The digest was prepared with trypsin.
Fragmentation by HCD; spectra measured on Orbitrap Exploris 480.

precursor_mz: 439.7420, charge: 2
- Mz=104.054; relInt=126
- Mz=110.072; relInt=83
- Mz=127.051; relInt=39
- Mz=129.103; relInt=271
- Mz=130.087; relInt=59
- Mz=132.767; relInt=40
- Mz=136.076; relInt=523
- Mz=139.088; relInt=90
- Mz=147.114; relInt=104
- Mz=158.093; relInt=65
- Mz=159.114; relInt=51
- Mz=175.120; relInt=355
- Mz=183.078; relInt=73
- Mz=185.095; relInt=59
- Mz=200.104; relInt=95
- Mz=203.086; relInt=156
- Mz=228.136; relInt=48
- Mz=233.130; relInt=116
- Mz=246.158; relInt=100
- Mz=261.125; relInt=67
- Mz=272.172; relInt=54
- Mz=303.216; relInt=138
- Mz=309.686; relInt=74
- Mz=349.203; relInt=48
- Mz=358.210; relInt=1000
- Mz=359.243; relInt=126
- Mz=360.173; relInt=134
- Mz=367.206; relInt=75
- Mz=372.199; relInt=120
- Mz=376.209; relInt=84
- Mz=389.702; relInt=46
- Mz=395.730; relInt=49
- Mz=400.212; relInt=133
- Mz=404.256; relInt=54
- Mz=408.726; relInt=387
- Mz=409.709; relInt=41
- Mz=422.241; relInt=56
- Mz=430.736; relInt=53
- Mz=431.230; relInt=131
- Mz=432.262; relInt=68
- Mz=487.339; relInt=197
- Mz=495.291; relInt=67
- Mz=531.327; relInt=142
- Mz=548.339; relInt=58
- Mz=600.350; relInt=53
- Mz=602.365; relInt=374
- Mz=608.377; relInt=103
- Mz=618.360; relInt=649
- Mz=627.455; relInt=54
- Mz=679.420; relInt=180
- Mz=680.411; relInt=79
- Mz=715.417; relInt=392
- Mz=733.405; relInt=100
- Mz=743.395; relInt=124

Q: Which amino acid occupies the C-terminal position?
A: Arginine, written R.

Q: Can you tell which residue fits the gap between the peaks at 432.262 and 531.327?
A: The step is 99.065; valine (V) has residue mass 99.068 and matches it.

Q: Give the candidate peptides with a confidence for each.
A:
1. YPSVEKR [99%]

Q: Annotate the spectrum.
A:
| m/z | ion |
|---|---|
| 136.076 | imm(Y) |
| 158.093 | y1-NH3 |
| 175.120 | y1 |
| 185.095 | PS internal |
| 233.130 | a2 |
| 261.125 | b2 |
| 303.216 | y2 |
| 309.686 | y5++ |
| 349.203 | y6-H2O++ |
| 358.210 | y6++ |
| 430.736 | parent-H2O++ |
| 431.230 | parent-NH3++ |
| 432.262 | y3 |
| 531.327 | y4 |
| 600.350 | y5-H2O |
| 618.360 | y5 |
| 715.417 | y6 |
Likely interfering peptide: M[Oxidation]MDKIAR, 2+, precursor 440.72. Ions: y2 246.158, y3 359.243, y4 487.339, y5 602.365, y6 733.405